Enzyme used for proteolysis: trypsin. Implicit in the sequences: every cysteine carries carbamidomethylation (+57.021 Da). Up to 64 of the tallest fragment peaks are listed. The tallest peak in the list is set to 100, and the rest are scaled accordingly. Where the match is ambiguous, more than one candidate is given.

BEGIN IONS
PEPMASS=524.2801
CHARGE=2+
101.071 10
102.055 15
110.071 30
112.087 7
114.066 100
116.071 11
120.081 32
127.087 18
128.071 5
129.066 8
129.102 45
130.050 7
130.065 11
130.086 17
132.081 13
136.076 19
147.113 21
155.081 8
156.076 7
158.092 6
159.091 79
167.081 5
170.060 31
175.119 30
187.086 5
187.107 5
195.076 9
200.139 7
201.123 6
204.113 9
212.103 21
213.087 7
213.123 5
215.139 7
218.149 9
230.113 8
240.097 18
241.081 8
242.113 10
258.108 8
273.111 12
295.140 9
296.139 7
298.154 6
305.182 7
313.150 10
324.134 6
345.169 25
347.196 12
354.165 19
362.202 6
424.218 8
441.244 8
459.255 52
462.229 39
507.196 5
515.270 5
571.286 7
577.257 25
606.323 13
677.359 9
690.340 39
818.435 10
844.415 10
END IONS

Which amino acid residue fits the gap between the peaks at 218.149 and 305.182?
The step is 87.033; serine (S) has residue mass 87.032 and matches it.

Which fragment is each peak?
147.113	y1
218.149	y2
305.182	y3
362.202	y4
459.255	y5
606.323	y6
677.359	y7
258.108	b2
129.102	y1-H2O
130.086	y1-NH3
200.139	y2-H2O
201.123	y2-NH3
441.244	y5-H2O
240.097	b2-H2O
241.081	b2-NH3
354.165	b3-NH3
424.218	b4-H2O
571.286	b5-H2O
101.071	a1
230.113	a2
515.270	parent-H2O²⁺
242.113	int(PGS)
313.150	int(PGSA)
102.055	imm(E)
120.081	imm(F)

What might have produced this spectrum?
QELAFPGSAK
ID confidence: fairly high, 90%
Not ruled out: nothing close

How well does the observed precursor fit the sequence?
The error is +5.7 ppm, given a calculated m/z of 524.2771.

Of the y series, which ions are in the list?
y1, y2, y3, y4, y5, y6 and y7.

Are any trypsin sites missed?
No missed cleavages.